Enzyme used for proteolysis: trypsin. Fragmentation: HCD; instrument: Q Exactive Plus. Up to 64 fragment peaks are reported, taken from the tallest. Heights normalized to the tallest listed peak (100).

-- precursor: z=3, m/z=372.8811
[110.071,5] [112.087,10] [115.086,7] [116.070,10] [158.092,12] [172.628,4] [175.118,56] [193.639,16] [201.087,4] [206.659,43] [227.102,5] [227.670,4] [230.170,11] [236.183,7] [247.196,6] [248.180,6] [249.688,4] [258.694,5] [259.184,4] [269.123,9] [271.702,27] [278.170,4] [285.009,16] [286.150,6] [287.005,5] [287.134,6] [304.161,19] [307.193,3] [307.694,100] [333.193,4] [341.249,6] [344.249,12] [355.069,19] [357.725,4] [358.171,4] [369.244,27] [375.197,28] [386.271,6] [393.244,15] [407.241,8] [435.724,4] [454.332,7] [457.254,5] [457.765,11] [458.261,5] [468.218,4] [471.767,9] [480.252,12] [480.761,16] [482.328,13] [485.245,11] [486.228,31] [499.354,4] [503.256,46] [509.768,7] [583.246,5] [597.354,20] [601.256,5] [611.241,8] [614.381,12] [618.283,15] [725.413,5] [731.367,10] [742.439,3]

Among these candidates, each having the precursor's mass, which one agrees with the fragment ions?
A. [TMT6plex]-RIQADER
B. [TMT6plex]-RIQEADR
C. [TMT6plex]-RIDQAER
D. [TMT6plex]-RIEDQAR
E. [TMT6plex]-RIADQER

Final answer: C, [TMT6plex]-RIDQAER. Number of matched b and y ions: 9 for A, 7 for B, 14 for C, 7 for D and 9 for E.

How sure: confident
Peak assignments:
307.694 b3 2+
175.118 y1
503.256 y4
486.228 y4-NH3
375.197 y3
597.354 b3-NH3
304.161 y2
193.639 b1 2+
618.283 y5
482.328 b2-NH3
614.381 b3
158.092 y1-NH3
230.170 tag ion
485.245 y4-H2O
112.087 imm R-NH3
731.367 y6
471.767 b6 2+
407.241 b5 2+
286.150 y2-H2O
287.134 y2-NH3
386.271 b1
725.413 b4-NH3
601.256 y5-NH3
499.354 b2
358.171 y3-NH3
201.087 internal-AE
742.439 b4